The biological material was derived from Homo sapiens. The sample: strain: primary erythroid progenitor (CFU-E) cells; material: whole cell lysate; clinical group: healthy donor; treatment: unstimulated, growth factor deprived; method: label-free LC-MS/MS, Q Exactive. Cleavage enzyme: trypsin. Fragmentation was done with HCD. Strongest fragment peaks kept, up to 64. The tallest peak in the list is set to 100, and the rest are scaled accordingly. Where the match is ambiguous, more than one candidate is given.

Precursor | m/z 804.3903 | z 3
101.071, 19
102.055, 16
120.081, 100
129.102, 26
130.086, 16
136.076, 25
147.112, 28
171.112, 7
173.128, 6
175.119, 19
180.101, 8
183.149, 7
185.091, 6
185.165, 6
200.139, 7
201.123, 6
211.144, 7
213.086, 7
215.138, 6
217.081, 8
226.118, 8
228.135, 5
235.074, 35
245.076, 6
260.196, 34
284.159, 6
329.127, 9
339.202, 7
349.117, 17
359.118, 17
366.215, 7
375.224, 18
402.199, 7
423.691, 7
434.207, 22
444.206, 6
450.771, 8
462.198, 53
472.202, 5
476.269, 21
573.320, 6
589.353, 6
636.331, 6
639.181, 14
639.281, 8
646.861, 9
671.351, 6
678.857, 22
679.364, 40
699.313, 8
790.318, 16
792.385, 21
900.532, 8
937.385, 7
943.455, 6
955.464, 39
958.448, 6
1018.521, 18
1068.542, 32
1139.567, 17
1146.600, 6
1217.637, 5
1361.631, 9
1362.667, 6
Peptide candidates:
#1 M(+15.99)SNIPAC(+57.02)FLGSAQSENVLTDIK (confidence 99%)
Mods: oxidation on M1 and carbamidomethylation on C7
Chemical formula: C102H167N27O36S2
Theoretical neutral mass: 2410.1508 Da
Cleavages seen: 12 of 21
Species: Homo sapiens
Precursor neutral mass: 2410.149 Da
Marked peaks: Imm-F = 120.081 | b4 = 462.198 | b2 = 235.074 | y2 = 260.196 | y1 = 147.112 | y1-H2O = 129.102 | a4 = 434.207 | y4 = 476.269 | Imm-Q = 101.071 | y3 = 375.224 | b3 = 349.117 | b7 = 790.318 | Imm-E = 102.055 | y1-NH3 = 130.086 | int. PAC(+57.02) = 329.127 | b8 = 937.385 | y10 = 1146.600 | y5 = 589.353 | y11 = 1217.637